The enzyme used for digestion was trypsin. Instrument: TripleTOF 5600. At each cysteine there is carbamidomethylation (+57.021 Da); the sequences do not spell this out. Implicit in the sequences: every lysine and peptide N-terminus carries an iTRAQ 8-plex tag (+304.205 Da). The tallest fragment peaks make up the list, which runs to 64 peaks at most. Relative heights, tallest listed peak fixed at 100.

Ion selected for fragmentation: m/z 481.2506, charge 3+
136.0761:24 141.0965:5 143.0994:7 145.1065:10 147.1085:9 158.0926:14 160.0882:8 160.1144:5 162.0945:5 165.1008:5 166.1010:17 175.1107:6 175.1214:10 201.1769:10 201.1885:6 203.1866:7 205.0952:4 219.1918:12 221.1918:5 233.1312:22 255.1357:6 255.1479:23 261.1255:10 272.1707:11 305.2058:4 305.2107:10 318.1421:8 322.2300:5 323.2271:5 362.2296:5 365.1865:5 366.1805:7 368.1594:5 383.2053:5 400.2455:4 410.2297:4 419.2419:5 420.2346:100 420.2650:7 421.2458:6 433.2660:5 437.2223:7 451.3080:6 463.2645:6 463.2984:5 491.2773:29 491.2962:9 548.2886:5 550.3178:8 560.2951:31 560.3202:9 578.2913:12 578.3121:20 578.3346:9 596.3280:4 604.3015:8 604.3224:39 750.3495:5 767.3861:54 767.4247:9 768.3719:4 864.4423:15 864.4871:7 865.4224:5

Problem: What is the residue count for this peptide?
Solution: Its length is 10 residues.

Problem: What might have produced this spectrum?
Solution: DASPYGFQPR, 99%

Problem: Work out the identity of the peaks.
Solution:
m/z 136.08: Imm-Y
m/z 158.09: y1-17
m/z 175.12: y1
m/z 233.13: int PY-28
m/z 255.15: y2-17
m/z 261.13: int PY
m/z 272.17: y2
m/z 368.16: int YGF
m/z 383.21: y3-17
m/z 420.23: b1
m/z 491.28: b2
m/z 550.32: a3
m/z 560.30: b3-18
m/z 578.31: b3
m/z 604.32: y5
m/z 750.35: y6-17
m/z 767.39: y6
m/z 864.44: y7

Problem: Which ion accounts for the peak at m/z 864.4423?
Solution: m/z 864.4423 is labelled y7, which refers to the last 7 residues (PYGFQPR), charge 1+.